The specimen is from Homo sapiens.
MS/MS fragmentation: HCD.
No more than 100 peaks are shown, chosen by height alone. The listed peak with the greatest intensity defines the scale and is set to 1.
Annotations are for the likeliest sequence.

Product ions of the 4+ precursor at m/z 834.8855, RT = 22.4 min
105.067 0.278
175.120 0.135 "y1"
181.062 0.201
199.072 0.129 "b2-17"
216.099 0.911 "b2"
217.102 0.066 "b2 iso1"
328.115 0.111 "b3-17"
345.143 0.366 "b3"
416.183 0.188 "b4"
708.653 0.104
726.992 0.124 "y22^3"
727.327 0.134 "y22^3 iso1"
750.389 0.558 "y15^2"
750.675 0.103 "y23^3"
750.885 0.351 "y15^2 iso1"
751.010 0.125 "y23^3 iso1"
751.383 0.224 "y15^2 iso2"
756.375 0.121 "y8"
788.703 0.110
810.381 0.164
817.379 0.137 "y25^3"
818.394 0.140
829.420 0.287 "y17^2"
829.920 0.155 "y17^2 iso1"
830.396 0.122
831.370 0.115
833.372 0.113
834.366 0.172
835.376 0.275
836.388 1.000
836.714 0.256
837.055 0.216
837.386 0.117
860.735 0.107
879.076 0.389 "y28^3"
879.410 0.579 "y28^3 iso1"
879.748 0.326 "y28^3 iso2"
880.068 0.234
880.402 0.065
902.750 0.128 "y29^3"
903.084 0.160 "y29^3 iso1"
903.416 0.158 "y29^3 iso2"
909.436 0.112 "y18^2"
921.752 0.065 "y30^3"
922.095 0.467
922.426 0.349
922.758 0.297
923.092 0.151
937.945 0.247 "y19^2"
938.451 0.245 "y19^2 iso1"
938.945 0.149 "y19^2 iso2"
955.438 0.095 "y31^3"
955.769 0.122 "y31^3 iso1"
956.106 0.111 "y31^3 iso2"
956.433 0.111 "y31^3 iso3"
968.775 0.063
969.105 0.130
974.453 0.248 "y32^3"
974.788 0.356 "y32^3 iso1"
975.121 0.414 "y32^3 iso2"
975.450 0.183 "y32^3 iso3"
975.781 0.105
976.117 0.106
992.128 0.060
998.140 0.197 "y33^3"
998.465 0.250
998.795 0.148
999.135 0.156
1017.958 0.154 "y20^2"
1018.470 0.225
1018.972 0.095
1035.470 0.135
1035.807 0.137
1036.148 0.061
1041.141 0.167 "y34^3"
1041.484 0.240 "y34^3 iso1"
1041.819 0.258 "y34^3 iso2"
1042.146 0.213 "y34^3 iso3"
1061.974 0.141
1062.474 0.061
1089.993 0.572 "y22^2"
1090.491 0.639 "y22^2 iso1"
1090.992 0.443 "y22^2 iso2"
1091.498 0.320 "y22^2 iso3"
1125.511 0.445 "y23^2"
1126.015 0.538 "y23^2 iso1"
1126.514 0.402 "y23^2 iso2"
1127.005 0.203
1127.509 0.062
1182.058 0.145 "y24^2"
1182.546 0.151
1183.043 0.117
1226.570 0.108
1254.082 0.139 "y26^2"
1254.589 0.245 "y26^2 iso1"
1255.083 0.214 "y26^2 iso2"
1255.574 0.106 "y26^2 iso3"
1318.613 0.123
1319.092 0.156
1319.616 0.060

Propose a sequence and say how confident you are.
SQEAGTGAGAGSLAGSC[Carbamidomethyl]GC[Carbamidomethyl]GTPQRPGAHGSSAAAHR
Assignment confidence: 99%